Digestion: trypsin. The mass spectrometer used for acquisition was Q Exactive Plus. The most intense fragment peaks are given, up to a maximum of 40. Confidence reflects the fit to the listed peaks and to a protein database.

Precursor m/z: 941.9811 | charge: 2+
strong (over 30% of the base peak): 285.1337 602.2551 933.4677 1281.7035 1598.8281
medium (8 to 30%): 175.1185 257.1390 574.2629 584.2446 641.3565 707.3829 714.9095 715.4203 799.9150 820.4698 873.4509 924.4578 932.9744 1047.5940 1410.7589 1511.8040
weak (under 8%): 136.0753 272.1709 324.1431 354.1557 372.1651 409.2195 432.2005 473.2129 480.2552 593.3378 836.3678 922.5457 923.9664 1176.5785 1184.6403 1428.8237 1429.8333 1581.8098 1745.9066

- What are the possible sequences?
  #1 HFSTEPHNLLNLASFR, probability 0.99

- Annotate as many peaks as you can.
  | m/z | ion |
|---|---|
| 175.1185 | y1 |
| 257.1390 | a2 |
| 285.1337 | b2 |
| 354.1557 | b3-H2O |
| 372.1651 | b3 |
| 409.2195 | y3 |
| 473.2129 | b4 |
| 480.2552 | y4 |
| 574.2629 | a5 |
| 584.2446 | b5-H2O |
| 593.3378 | y5 |
| 602.2551 | b5 |
| 641.3565 | y11++ |
| 707.3829 | y6 |
| 799.9150 | y14++ |
| 820.4698 | y7 |
| 836.3678 | b7 |
| 873.4509 | y15++ |
| 932.9744 | p-H2O++ |
| 933.4677 | p-NH3++ |
| 1047.5940 | y9 |
| 1176.5785 | b10 |
| 1184.6403 | y10 |
| 1281.7035 | y11 |
| 1410.7589 | y12 |
| 1511.8040 | y13 |
| 1581.8098 | y14-NH3 |
| 1598.8281 | y14 |
| 1745.9066 | y15 |